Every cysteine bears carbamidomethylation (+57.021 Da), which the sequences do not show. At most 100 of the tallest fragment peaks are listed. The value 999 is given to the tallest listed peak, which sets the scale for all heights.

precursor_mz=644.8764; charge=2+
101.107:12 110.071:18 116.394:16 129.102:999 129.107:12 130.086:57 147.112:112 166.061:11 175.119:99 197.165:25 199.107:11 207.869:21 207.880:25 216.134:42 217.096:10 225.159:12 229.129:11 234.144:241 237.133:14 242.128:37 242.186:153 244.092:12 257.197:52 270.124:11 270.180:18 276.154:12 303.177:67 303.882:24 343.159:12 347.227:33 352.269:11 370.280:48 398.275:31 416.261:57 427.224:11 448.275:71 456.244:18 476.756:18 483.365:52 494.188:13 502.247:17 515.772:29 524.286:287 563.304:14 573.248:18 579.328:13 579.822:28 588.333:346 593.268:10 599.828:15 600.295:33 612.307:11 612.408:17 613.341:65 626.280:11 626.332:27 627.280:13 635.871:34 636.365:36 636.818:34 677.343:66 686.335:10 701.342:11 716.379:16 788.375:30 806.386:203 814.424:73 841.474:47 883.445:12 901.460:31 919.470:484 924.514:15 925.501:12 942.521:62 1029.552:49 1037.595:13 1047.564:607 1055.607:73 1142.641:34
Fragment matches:
y1 +K	147.112
y2 +S	234.144
y3 +I	347.227
y4 +T	448.275
y5 +D	563.304
y6 +N	677.343
y7 +E	806.386
y8 +L	919.470
y9 +K	1047.564
y9++	524.286
y10++ +K	588.333
b2 +IK	242.186
b3 +K	370.280
b4 +L	483.365
b5 +E	612.408
b7 +ND	841.474
b8 +T	942.521
b9 +I	1055.607
b10 +S	1142.641
y1-H2O	129.102
y1-NH3	130.086
y2-H2O	216.134
y7-H2O	788.375
y8-H2O	901.460
y9-H2O	1029.552
y9-NH3++	515.772
y10-H2O++	579.328
y10-NH3++	579.822
b2-NH3	225.159
b3-H2O	352.269
b8-H2O	924.514
b8-NH3	925.501
b9-H2O	1037.595
precursor-H2O++	635.871
precursor-NH3++	636.365
int(EN)	244.092
int(KK)	257.197
imm. K	101.107
Best match: IKKLENDTISK
Estimated confidence: 0.99
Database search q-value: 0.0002 | From protein: Coiled-coil domain-containing protein 6 (CCDC6, Q16204) | Residues: 178-188 | Protein's organism: Homo sapiens

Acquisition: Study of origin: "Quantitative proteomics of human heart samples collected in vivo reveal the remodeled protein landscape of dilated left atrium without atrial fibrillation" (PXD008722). Biological source: Homo sapiens. Conditions of this sample: material: right atrium biopsy; clinical group: mitral valve regurgitation; fraction: 11. The digestion used trypsin. The instrument in this experiment was Q Exactive; ions were fragmented by HCD.